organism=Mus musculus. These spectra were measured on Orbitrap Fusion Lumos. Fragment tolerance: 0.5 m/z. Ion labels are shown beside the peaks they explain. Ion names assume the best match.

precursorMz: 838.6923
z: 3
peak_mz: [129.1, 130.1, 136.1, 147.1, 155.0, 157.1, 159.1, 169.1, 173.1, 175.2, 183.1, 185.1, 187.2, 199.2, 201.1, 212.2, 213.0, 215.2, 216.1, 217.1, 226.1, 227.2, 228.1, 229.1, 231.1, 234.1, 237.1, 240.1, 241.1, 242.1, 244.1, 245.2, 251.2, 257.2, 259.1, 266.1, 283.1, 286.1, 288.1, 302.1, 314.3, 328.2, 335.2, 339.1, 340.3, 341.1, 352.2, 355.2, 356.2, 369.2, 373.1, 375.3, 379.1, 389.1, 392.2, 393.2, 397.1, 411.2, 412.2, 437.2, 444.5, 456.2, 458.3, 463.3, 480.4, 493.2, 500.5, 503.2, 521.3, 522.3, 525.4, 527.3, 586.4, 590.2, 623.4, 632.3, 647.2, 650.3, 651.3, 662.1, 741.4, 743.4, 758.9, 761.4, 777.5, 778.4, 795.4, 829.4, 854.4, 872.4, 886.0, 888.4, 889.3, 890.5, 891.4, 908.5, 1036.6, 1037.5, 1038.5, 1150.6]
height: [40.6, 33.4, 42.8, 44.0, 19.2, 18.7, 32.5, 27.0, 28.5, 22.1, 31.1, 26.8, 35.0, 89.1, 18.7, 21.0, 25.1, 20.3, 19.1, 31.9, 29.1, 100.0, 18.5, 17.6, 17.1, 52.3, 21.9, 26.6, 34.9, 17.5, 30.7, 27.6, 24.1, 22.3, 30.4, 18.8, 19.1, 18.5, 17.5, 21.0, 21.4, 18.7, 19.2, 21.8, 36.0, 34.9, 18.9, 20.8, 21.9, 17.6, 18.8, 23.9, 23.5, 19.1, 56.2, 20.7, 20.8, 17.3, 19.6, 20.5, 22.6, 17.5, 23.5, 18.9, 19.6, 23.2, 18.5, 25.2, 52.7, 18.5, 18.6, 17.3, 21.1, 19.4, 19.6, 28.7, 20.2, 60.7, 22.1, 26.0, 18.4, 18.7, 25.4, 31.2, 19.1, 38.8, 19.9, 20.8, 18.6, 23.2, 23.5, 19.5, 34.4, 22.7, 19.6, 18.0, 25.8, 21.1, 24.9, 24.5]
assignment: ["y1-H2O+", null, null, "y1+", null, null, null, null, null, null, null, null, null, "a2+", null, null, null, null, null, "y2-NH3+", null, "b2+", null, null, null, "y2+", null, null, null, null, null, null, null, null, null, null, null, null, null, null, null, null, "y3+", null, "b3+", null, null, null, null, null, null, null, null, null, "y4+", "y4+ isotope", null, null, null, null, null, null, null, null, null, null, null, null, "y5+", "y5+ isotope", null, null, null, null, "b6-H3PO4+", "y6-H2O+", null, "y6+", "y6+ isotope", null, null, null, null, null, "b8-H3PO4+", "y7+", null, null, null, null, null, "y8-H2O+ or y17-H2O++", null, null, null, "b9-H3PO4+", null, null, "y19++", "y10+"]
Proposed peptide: ILLVDS[+79.9663]PGMGDGEDEQQEEGTSK (prob. 0.99)
Calculated monoisotopic mass: 2513.0517 Da
Mass error: +1.4 ppm
Protein match: General transcription factor 3C polypeptide 4 (Gtf3c4, Q8BMQ2)
Species: Mus musculus
Order taken from the database: D5-E13, D14-Q16